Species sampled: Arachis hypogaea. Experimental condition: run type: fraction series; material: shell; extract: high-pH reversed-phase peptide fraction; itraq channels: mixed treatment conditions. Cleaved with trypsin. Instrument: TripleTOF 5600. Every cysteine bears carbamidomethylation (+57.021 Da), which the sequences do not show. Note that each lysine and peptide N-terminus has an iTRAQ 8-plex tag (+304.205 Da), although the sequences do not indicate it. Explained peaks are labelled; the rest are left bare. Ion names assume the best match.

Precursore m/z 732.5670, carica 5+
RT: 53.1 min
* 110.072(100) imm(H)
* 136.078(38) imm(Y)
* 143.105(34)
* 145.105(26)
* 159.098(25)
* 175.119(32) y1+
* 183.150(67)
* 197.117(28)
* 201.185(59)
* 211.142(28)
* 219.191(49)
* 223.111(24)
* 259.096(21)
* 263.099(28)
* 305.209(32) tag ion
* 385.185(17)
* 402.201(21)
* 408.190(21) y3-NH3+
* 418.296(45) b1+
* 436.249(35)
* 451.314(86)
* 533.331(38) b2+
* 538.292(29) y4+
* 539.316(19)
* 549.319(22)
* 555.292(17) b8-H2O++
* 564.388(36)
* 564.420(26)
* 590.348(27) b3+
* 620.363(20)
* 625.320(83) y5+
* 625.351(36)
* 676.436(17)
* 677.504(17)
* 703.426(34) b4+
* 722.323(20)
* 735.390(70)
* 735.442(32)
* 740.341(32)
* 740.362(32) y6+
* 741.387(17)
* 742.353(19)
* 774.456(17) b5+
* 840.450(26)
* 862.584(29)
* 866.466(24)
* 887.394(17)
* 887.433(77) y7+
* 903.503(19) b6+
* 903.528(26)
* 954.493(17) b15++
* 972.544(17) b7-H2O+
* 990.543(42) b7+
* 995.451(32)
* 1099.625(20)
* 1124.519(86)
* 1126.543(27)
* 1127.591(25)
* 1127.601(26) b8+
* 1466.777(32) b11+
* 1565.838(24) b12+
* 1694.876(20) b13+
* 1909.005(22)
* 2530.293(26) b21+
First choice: LDGLAESHPIEVEVNHAGEIDEIFDSISYR
Conf.: 0.99
Elemental formula: C154[13C]7H248N41[15N]O55
Monoisotopic mass: 3657.8105 Da
Error: -3.3 ppm
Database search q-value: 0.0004
Measured neutral mass: 3657.799 Da
Residues the ladder does not order: P9-E11, V14-N15, H16-D21, E22-I23, I27-Y29